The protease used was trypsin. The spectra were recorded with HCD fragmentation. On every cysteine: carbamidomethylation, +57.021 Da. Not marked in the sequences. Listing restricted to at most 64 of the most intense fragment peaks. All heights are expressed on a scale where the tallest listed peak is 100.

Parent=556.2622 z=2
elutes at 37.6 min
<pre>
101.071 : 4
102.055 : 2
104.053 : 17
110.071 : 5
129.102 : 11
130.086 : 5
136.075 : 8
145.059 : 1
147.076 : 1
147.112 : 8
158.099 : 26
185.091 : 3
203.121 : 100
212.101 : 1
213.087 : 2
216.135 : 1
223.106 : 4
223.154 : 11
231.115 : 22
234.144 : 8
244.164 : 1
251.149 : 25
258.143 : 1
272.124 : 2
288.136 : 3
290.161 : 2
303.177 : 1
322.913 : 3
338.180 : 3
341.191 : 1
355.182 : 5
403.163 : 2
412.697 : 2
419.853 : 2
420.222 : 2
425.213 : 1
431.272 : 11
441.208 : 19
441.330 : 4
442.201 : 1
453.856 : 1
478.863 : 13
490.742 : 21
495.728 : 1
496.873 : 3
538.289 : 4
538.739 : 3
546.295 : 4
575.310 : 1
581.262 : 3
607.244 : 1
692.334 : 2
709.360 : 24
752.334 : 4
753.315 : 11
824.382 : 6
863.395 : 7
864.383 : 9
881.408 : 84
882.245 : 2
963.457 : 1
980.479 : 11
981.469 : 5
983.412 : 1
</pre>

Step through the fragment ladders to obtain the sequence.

The neutral mass calculated from the precursor m/z 556.2622 and charge 2+ is 1110.510 Da.

y ladder (C-terminus first), start = water + proton (19.018):
y1 147.112: +128.094 = K
y3 431.272: +284.160 = possibly Q + R (order not shown)
y4 546.295: +115.023 = D
y5 709.360: +163.065 = Y
y6 824.382: +115.022 = D
y7 881.408: +57.026 = G
y8 980.479: +99.071 = V
Intact peptide (MH+) less the final y ion: 131.04 = M

From a start of one proton (1.007), the b ions read from the N-terminal end:
b2 231.115: +230.108 = possibly E + T, or M + V (order not shown)
b3 288.136: +57.021 = G
b4 403.163: +115.027 = D

That gives MVGDYD[284.160]K; these steps do not settle the rest.

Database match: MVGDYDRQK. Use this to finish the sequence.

RQ accounts for the 284.160 gap (calc. 284.160).
Whole peptide: calculated 1110.513 Da, measured 1110.510.

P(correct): 99%
Peak assignments:
  203.12 a2
  881.41 y7
  709.36 y5
  231.12 b2
  490.74 y8^2+
  441.21 y7^2+
  104.05 M immonium
  129.10 y1-H2O
  980.48 y8
  431.27 y3
  864.38 y7-NH3
  147.11 y1
  136.08 Y immonium
  863.40 y7-H2O
  824.38 y6
  355.18 y5^2+
  130.09 y1-NH3
  101.07 Q immonium
  546.30 y4
  288.14 b3
  272.12 VGD internal
  692.33 y5-NH3
  403.16 b4
  412.70 y6^2+
  258.14 y2-NH3
  963.46 y8-NH3